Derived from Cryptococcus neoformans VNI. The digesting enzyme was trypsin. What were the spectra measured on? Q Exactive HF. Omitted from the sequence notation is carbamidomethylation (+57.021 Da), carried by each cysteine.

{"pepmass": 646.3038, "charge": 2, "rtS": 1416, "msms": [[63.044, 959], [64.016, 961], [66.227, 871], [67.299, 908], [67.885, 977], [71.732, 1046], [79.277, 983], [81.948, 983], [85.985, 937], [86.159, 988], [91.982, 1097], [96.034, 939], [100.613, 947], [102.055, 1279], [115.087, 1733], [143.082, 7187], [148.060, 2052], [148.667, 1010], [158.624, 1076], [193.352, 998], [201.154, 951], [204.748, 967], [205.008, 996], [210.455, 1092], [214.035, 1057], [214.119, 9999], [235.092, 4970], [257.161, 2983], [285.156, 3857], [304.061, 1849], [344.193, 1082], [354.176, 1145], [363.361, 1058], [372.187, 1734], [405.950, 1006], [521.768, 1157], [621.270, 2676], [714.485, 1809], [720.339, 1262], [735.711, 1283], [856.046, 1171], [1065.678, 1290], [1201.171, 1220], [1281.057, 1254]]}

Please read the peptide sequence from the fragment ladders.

Precursor at m/z 646.3038 and 2+, hence neutral mass 1290.593 Da.

y fragments, read from the C-terminus, starting with one water and one proton (19.018):
y1 148.060: +129.042 = E
y2 235.092: +87.032 = S
y? 621.270: +386.178 = an unassigned stretch
y? 720.339: +99.069 = V
Delta (MH+ - last y): 571.26 = an unassigned stretch

The b series goes from the N-terminus, and its starting value is a proton (1.007):
b2 143.082: +142.075 = perhaps A + A
b3 214.119: +71.037 = A
b4 285.156: +71.037 = A
b5 372.187: +87.031 = S

b 372.187 plus y 720.339 differs from the neutral mass plus two protons by 200.08 = a mass that would fit A + E

Partial sequence: {142.075}AAS{200.08}V{386.178}SE.

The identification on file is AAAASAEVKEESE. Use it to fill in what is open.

Gap 142.075 -> AA (142.074)
Gap 200.08 -> AE (200.080)
Gap 386.178 -> KEE (386.180)
Its calculated mass is 1290.594 Da, and the precursor gives 1290.593.

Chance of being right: 99%
Peak identities:
148.06 → y1
235.09 → y2
621.27 → y5
720.34 → y6
143.08 → b2
214.12 → b3
285.16 → b4
372.19 → b5
354.18 → b5-H2O
115.09 → a2
257.16 → a4
344.19 → a5
102.06 → E immonium